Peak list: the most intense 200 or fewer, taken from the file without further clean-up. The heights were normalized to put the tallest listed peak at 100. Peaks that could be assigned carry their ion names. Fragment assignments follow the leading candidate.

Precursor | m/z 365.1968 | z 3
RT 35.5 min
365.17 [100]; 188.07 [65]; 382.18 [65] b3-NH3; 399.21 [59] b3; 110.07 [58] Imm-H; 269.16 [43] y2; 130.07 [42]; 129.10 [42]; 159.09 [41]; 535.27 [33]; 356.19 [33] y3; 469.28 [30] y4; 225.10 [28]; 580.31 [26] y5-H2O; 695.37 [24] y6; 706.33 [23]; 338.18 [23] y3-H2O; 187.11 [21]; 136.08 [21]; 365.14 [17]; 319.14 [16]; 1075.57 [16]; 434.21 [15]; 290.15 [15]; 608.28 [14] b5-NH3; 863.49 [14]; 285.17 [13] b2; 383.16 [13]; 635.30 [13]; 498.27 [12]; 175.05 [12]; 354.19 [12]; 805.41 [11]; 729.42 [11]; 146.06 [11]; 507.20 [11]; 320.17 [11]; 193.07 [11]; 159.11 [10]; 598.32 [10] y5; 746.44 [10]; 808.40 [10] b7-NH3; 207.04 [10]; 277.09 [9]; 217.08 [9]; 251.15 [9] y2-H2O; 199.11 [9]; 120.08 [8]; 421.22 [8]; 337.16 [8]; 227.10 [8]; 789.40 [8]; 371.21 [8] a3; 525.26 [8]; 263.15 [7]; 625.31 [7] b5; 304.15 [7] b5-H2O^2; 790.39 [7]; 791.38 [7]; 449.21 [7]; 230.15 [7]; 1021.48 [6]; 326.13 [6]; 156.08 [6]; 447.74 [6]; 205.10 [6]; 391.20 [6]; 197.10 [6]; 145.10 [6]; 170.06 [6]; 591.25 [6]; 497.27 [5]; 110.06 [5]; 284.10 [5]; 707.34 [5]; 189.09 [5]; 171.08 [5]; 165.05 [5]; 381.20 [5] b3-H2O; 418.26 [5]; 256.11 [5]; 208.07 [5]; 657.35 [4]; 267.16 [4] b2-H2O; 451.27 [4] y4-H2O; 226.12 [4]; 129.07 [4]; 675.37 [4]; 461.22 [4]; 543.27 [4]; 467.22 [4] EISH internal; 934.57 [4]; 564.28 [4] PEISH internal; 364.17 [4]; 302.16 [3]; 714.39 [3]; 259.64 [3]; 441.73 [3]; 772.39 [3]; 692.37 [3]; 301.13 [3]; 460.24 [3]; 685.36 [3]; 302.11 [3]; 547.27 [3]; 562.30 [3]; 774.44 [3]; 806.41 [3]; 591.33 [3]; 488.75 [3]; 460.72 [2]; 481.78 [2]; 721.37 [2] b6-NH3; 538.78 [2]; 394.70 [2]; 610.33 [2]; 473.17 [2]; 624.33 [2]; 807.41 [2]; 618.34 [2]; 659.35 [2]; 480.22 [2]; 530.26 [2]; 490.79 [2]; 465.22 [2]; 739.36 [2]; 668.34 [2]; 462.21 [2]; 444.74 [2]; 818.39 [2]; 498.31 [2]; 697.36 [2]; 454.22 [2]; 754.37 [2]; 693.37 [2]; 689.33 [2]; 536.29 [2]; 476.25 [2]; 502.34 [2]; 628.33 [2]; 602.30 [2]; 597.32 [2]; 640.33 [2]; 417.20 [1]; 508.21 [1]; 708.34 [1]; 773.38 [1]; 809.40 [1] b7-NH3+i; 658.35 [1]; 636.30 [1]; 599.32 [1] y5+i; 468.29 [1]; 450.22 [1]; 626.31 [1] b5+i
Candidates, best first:
1. QRNPEISHL, probability 99%
Theoretical neutral mass: 1092.5676 Da
Matched intensity: 31%
Backbone bonds with an ion: 6 of 8
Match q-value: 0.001
From protein: Ubiquilin-2 (UBQLN2, Q9UHD9)
Residues: 216-224
Measured neutral mass: 1092.569 Da
Order not fixed by the main ion series: Q1-R2, H8-L9
Likely interfering peptide: ATDVAKGMHY [z=3] - 319.14 -> y2 | 507.20 -> y4 | 635.30 -> y5 | 706.33 -> y6 | 805.41 -> y7 | 1021.48 -> y9

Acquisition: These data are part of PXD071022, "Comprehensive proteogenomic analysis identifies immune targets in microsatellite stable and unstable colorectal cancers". Source organism: Homo sapiens. Sample conditions: material: primary tumor tissue (colon); clinical group: colorectal adenocarcinoma; extract: HLA class I peptides (W6/32 immunoprecipitation). No protease was added before measurement. The mass spectrometer used for acquisition was Orbitrap Ascend.